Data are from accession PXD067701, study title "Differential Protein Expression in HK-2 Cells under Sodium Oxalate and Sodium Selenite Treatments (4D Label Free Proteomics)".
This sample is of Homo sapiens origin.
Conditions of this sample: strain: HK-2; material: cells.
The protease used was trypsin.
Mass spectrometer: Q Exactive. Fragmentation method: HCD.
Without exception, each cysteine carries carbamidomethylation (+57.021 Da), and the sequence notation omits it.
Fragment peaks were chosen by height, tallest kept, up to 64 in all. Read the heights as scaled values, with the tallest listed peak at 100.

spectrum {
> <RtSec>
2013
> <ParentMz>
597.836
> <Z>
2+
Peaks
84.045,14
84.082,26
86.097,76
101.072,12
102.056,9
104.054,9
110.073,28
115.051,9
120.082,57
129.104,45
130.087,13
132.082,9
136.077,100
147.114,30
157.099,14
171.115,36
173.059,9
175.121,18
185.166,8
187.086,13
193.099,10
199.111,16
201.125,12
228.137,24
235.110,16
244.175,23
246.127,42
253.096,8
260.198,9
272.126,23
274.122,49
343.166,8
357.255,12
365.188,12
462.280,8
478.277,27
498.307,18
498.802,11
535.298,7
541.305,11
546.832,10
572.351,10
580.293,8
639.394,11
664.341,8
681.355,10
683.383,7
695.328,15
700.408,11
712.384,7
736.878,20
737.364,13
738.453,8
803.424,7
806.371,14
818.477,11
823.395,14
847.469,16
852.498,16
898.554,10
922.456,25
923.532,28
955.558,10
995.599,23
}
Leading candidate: DGVANVEHILK (confidence 99%)
Modified residues: none
Formula: C52H87N15O17
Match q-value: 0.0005
Protein: Cytosolic 5'-nucleotidase 3A (NT5C3A, Q9H0P0)
Location: 286-296
Precursor neutral mass: 1193.657 Da
Annotated peaks:
- 86.097: imm L/I
- 129.104: y1-H2O
- 147.114: y1
- 110.073: imm H
- 923.532: y8
- 84.082: imm K-NH3
- 228.137: int(GVA)
- 272.126: b3
- 852.498: y7
- 84.045: imm E-H2O
- 130.087: y1-NH3
- 639.394: y5
- 260.198: y2
- 102.056: imm E
- 173.059: b2
- 738.453: y6
- 462.280: y8^2+
- 343.166: b4